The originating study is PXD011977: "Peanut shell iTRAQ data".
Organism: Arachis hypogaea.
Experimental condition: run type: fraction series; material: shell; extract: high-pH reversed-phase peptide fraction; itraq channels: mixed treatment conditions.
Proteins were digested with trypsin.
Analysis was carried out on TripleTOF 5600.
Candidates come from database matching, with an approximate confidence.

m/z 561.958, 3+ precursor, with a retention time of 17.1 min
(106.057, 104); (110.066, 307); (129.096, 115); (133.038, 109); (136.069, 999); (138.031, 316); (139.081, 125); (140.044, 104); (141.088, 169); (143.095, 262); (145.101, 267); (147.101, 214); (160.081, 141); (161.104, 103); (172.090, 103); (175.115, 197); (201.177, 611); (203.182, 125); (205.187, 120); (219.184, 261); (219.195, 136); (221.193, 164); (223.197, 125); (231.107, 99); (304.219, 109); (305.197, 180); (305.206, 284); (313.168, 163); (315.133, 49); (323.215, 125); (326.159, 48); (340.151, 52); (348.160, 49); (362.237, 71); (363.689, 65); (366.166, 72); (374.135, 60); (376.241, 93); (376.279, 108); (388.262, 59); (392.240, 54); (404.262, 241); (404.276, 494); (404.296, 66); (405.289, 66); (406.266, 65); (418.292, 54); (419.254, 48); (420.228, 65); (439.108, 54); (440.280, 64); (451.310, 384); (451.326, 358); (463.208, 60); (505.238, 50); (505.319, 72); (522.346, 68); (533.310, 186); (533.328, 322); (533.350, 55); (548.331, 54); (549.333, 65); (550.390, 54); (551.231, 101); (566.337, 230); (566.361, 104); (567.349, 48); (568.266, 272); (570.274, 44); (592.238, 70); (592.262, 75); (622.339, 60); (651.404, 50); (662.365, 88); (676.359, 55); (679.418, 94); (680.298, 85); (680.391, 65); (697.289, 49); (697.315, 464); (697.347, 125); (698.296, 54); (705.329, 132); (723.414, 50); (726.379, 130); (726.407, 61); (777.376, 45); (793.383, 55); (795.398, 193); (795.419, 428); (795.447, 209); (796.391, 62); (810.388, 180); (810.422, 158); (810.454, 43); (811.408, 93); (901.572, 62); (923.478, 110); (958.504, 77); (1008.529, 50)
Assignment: (itraq8)-VEFDYC(cam)DK(itraq8)
Estimated probability: 99%
Modifications: an iTRAQ 8-plex tag on the N-terminus, carbamidomethylation on C6 and an iTRAQ 8-plex tag on K8 | Molecular formula: C61[13C]14H114N16[15N]2O23S | Calculated monoisotopic mass: 1682.8435 Da | Share of listed intensity explained: 16% | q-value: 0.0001 | Protein: MD-2-related lipid-recognition domain-containing protein (Ahy_B03g067213, A0A445A645) | Location: 26-33 | Protein's organism: Arachis hypogaea | Order not shown by the fragments: none
Ion assignments:
  404.276 b1
  795.419 b4
  451.326 y1
  533.328 b2
  566.337 y2
  726.379 y3
  376.279 a1
  505.319 a2
  680.391 b3
  363.689 y3^2
  548.331 y2-H2O